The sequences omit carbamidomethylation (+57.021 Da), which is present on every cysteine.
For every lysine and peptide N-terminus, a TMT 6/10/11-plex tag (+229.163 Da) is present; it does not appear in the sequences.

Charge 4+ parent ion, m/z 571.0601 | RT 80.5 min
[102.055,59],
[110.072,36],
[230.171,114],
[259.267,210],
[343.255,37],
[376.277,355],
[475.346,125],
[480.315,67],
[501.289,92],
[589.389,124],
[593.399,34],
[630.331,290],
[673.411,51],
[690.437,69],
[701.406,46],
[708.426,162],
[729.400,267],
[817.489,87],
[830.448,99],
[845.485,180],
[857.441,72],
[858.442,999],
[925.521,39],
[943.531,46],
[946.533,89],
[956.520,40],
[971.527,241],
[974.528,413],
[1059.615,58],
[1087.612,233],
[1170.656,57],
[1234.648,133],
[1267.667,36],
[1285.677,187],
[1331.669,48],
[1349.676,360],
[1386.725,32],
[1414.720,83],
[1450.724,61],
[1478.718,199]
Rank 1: LHIDHELM(ox)DELTNVK
Chance of being right: 99%
PTMs: oxidation on M8; Elemental formula: C94[13C]8H167N23[15N]2O31S; Calculated monoisotopic mass: 2280.2190 Da; Share of listed intensity explained: 58%; Source protein: Signal recognition particle protein (ffh, P37105); Protein positions: 196-210; Organism: Bacillus subtilis; Neutral mass: 2280.211 Da; Stretches of unproven order: none
Fragment assignments:
- 102.06: immonium E
- 110.07: immonium H
- 230.17: whole tag
- 343.26: b1
- 376.28: y1
- 475.35: y2
- 480.32: b2
- 589.39: y3
- 593.40: b3
- 673.41: y4-NH3
- 690.44: y4
- 708.43: b4
- 817.49: a5
- 845.49: b5
- 946.53: a6
- 956.52: b6-H2O
- 974.53: b6
- 1059.62: a7
- 1087.61: b7
- 1170.66: b8-CH4SO
- 1234.65: b8
- 1285.68: b9-CH4SO
- 1331.67: b9-H2O
- 1349.68: b9
- 1414.72: b10-CH4SO
- 1450.72: a10
- 1478.72: b10

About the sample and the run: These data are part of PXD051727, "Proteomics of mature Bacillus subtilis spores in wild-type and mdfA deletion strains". Species: Bacillus subtilis PY79. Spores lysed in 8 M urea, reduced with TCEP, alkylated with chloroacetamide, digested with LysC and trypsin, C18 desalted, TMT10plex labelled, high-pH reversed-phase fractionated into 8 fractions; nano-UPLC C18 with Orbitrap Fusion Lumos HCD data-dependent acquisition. Experimental condition: strain: PY79; material: mature spores; extract: high pH reversed-phase peptide fraction; fraction: 3. The sample was digested using trypsin.